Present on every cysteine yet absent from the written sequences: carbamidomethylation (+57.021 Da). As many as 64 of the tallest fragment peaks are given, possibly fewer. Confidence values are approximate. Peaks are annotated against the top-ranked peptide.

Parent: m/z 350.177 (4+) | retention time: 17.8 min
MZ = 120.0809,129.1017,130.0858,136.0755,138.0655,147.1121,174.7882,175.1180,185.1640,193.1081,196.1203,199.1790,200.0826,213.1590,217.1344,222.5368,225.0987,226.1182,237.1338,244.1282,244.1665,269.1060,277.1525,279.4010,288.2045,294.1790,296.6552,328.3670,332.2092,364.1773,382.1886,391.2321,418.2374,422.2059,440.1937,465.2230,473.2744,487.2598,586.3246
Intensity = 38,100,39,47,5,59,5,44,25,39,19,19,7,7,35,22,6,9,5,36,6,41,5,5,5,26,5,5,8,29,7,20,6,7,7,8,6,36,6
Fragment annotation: {"y1 +K": 147.1121, "y2 +F": 294.1790, "y3 +P": 391.2321, "y3^2": 196.1203, "b2 +HM": 269.1060, "b3 +L": 382.1886, "b8^2": 440.1937, "y1-18": 129.1017, "y1-17": 130.0858, "y2-17": 277.1525, "b3-18": 364.1773, "b4-18": 465.2230, "imm. F": 120.0809}
Best candidate: HMLTHSGDKPFK
Chance of being right: 0.99
Elemental formula: C62H96N18O17S
Calculated mass: 1396.6922 Da
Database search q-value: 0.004
From protein: Zinc finger protein AEBP2 (Aebp2, Q9Z248)
Location: 311-322
Species: Mus musculus

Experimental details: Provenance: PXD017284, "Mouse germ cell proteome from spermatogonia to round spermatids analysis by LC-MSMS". In terms of species, the sample is from Mus musculus. Proteins were proteolysed with trypsin. Precursors were fragmented using HCD; instrument: Q Exactive HF.